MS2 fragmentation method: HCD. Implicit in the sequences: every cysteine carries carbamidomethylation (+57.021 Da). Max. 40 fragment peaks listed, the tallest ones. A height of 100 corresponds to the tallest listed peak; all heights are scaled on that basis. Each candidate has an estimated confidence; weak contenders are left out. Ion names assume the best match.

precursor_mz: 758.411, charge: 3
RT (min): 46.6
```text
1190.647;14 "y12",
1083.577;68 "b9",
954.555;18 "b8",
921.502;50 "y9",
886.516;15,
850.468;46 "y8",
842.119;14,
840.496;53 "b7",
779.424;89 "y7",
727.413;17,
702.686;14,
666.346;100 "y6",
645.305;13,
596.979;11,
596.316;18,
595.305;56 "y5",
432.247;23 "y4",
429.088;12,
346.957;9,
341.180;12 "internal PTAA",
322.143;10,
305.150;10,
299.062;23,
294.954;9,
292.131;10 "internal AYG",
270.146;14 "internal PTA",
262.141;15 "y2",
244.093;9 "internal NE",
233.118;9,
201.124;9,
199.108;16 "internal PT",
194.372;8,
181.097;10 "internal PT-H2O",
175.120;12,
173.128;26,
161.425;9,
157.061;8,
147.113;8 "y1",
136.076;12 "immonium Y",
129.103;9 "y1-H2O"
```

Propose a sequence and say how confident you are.
LNVMRIINEPTAAAIAYGLDK
Confidence: 0.90
Also possible: -

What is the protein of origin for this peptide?
Endoplasmic reticulum chaperone BiP (HSPA5, P11021), residues 193 to 213.